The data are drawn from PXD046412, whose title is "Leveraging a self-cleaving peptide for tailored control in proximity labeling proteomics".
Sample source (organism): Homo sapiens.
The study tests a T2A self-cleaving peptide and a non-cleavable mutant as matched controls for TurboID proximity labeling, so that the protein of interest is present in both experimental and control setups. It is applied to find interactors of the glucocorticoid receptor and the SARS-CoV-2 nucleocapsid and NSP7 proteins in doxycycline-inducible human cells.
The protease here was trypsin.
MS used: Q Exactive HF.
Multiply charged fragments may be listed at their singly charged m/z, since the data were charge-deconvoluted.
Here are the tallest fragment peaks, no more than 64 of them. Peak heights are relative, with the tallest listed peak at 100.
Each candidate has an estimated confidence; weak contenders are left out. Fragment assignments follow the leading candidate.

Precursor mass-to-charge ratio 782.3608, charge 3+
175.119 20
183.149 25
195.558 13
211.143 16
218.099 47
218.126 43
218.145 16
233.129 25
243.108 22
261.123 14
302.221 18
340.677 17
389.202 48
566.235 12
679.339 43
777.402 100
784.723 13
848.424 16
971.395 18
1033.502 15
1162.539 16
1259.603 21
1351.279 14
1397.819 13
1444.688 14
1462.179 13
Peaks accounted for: y1+ +R at 175.119; y6++ at 340.677; y7+ +P at 777.402; y7++ at 389.202; y8+ +A at 848.424; y10+ +GQ at 1033.502; y11+ +E at 1162.539; y12+ +P at 1259.603; b2+ +PL at 211.143; b10-H2O+ at 971.395; a2+ at 183.149
Assignment: PLEGSSSEDSPPEGQAPPSHSPR, probability 0.90
Formula: C97H149N29O39; Calculated monoisotopic mass: 2344.0567 Da; Backbone bonds with an ion: 8 of 22; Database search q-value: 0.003; Source protein: General transcription factor 3C polypeptide 1 (GTF3C1, Q12789); Organism: Homo sapiens; Neutral mass: 2344.061 Da; Residues the ladder does not order: P1-L2, E3-P11, G14-Q15, P18-P22